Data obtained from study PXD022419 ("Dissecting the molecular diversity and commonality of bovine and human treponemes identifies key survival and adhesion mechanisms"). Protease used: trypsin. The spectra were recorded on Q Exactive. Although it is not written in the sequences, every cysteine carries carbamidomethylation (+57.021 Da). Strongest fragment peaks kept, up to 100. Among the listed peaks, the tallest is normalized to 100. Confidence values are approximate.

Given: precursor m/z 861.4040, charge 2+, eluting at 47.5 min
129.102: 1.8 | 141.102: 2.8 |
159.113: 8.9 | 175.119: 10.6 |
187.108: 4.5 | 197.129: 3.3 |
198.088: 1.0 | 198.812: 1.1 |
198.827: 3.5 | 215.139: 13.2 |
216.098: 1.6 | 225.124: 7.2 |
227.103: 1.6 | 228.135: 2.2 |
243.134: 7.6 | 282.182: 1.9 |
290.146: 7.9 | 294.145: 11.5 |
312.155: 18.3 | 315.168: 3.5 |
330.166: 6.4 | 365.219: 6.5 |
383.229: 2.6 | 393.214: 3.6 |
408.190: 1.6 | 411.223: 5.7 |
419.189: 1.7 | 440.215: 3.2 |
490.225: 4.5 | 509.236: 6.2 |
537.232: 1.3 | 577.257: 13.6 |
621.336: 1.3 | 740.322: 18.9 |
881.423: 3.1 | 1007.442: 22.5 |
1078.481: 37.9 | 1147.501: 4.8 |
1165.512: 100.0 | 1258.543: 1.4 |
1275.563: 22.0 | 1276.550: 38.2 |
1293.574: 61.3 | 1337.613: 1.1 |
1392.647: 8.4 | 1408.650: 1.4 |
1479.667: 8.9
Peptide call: ELSVQSAN[Ammonia-loss]GIYSAEDR 70%
Assigned peaks: 159.113 [int(SV-CO)], 175.119 [y1], 187.108 [int(SV)], 198.088 [int(QS-H2O)], 215.139 [a2], 216.098 [int(QS)], 225.124 [b2-H2O], 228.135 [int(VQ)], 243.134 [b2], 290.146 [y2], 312.155 [b3-H2O], 315.168 [int(SVQ)], 330.166 [b3], 411.223 [b4-H2O], 419.189 [y3], 490.225 [y4], 577.257 [y5], 740.322 [y6], 1007.442 [y9], 1078.481 [y10], 1147.501 [y11-H2O], 1165.512 [y11], 1275.563 [y12-H2O], 1276.550 [y12-NH3], 1293.574 [y12], 1392.647 [y13], 1479.667 [y14]